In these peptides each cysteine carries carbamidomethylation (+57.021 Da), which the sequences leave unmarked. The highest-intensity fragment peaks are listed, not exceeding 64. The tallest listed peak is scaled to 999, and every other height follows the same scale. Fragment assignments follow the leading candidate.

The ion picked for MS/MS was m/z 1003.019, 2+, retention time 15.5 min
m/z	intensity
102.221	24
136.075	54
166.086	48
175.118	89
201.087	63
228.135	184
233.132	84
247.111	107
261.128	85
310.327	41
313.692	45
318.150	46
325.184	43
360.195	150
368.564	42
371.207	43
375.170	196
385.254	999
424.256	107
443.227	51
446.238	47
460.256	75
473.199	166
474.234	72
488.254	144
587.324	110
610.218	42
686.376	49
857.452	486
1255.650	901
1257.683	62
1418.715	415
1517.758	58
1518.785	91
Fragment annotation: y1 +R = 175.12 | y3 +PI = 385.25 | y7 = 857.45 | y11 = 1255.65 | y12 +Y = 1418.72 | b3 +GAV = 228.14 | b4 +M[Oxidation] = 375.17 | b5 +I = 488.25 | b6 +V = 587.32 | b5-CH4SO = 424.26 | a5 = 460.26 | int(M[Oxidation]I-CO) = 233.13 | int(VM[Oxidation]) = 247.11 | int(M[Oxidation]I) = 261.13 | int(AVM[Oxidation]) = 318.15 | int(VM[Oxidation]I) = 360.20 | immonium Y = 136.08
Best match: GAVM[Oxidation]IVYPMGLPPYDPIR
Confidence: 90%
Other possibilities: none
Modified residues: oxidation on M4
Monoisotopic mass: 2004.0213 Da
Matched intensity: 81%
Bond coverage: 8 of 17

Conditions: Protein digestion was performed with trypsin. Instrument: Orbitrap Fusion Lumos.